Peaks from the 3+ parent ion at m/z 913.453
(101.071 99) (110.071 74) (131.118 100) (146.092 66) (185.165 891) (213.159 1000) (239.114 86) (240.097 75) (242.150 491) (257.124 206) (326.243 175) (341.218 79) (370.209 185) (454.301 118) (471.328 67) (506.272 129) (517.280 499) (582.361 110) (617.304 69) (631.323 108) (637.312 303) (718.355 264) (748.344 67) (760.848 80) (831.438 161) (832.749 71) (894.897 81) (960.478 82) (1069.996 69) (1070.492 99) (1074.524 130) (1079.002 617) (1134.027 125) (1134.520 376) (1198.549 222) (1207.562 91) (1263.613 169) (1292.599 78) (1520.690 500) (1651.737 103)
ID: VIIQQPTGLHMPMSMNELSNPC(cam)LK 0.99
Molecular formula: C117H196N32O35S4; Share of listed intensity explained: 89%; Bond coverage: 14 of 23; From protein: Adhesion G protein-coupled receptor B3 (ADGRB3, O60242); Position in protein: 1248-1271; Measured neutral mass: 2737.337 Da
Assigned peaks: b2 at 213.159; a2 at 185.165; y19 2+ at 1079.002; y13 at 1520.690; y4 at 517.280; IQ internal at 242.150; y20-NH3 2+ at 1134.520; PTGLHM internal at 637.312; y6 at 718.355; y21-NH3 2+ at 1198.549; QQ internal at 257.124; IQQ internal at 370.209; b3 at 326.243; y7 at 831.438; y9 at 1074.524; PTGLH internal at 506.272; y20-H2O 2+ at 1134.027; b4 at 454.301; b5 at 582.361; y5 at 631.323; y14 at 1651.737; y19-NH3 2+ at 1070.492; immonium Q at 101.071; y8 at 960.478; y15 2+ at 894.897; y13 2+ at 760.848; y11 at 1292.599; immonium H at 110.071; y19-H2O 2+ at 1069.996

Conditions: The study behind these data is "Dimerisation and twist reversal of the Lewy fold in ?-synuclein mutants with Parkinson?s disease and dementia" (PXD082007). The sample under study is from Homo sapiens. The sample was digested using trypsin. Fragmentation | HCD.